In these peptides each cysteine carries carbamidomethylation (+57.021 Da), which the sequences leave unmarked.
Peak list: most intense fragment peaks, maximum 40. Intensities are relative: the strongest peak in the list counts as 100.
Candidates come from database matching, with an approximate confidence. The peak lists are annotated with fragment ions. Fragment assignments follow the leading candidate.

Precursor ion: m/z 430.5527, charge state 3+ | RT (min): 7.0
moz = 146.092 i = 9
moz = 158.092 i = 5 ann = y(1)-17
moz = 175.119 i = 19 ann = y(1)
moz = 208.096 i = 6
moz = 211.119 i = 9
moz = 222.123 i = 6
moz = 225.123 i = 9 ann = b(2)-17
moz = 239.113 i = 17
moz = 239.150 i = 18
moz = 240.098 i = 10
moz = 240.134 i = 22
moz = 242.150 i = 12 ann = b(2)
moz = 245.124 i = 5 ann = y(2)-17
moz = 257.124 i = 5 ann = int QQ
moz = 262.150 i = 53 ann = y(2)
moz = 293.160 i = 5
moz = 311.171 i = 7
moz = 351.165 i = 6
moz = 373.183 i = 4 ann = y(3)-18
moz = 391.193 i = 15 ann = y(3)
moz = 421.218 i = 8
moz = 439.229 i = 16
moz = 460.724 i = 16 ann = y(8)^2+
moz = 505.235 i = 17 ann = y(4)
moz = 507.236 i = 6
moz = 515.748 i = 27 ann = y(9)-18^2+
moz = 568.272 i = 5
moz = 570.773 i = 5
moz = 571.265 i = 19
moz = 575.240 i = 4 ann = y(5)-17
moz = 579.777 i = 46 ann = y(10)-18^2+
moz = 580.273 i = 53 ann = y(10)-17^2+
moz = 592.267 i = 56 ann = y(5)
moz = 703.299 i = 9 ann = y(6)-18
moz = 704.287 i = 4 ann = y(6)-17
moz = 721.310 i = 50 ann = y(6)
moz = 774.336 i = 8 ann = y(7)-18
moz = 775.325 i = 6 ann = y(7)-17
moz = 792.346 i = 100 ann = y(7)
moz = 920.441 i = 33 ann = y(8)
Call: IQQKAESNESR
Confidence in the match: 0.99
Alternatives: none
Elemental formula: C51H88N18O21; Calculated monoisotopic mass: 1288.6371 Da; Bond coverage: 9 of 10; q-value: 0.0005; Order taken from the database: I1-Q2

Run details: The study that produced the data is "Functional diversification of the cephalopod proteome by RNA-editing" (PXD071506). Species in the dataset: Homo sapiens and Doryteuthis pealeii. Peptides were generated by digestion with trypsin. Acquisition details: instrument Orbitrap Exploris 480, fragmentation HCD.